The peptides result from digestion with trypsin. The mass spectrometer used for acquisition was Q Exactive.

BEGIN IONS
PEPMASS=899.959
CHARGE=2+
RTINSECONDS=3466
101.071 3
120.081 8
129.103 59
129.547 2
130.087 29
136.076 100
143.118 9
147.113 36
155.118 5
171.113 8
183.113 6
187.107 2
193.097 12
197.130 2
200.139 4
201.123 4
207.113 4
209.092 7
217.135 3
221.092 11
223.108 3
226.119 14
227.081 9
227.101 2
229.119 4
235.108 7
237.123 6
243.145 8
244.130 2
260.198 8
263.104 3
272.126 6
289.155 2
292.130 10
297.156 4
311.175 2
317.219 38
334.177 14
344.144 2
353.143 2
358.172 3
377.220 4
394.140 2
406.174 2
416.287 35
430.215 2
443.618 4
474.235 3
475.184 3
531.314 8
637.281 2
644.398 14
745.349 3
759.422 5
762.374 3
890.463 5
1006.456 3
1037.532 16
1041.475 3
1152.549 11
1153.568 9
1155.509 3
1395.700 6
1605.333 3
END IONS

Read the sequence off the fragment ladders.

Taking the precursor at m/z 899.959 with its charge of 2+, we get a neutral mass of 1797.903 Da.

y series read C-terminus first; origin at water plus a proton (19.018):
y1 147.113: +128.095 = K
y2 260.198: +113.085 = L/I
y3 317.219: +57.021 = G
y4 416.287: +99.068 = V
y5 531.314: +115.027 = D
y6 644.398: +113.084 = L/I
y7 759.422: +115.024 = D
y8 890.463: +131.041 = M
y9 1037.532: +147.069 = F
y10 1152.549: +115.017 = D
From the last y ion to the whole peptide (MH+): 646.36 = an unresolved gap

b ladder, read from the N-terminal end, beginning with a proton (1.007):
b2 171.113: +170.106 = possibly A + V, or G + L/I
b3 334.177: +163.064 = Y
b? 762.374: +428.197 = an unresolved gap
b? 1155.509: +393.135 = an unresolved gap

From b 334.177, y 1152.549 and the neutral mass: 313.19 = an unresolved gap

What the steps support is (170.106 Da)Y(313.19 Da)DFMDLDVGLK; they leave the rest open. L is written for L/I.

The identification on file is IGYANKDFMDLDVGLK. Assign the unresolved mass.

170.106: IG, 170.106 by calculation
313.19: ANK, 313.175 by calculation
The peptide's calculated mass is 1797.897 Da.

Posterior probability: 99%
Labelled peaks: y1 = 147.113; y2 = 260.198; y3 = 317.219; y4 = 416.287; y5 = 531.314; y6 = 644.398; y7 = 759.422; y8 = 890.463; y9 = 1037.532; y10 = 1152.549; b2 = 171.113; b3 = 334.177; b7 = 762.374; b10 = 1155.509; y1-H2O = 129.103; y1-NH3 = 130.087; b7-NH3 = 745.349; a2 = 143.118; int GY-CO = 193.097; int DL-CO = 201.123; int YA-CO = 207.113; int GY = 221.092; int DL = 229.119; int YA = 235.108; int NK = 243.145; int KD = 244.130; int DF = 263.104; int DVG = 272.126; int GYA = 292.130; int DLD = 344.144; int NKD = 358.172; int DFM = 394.140; int GYAN = 406.174; int MDLD = 475.184; imm F = 120.081; imm Y = 136.076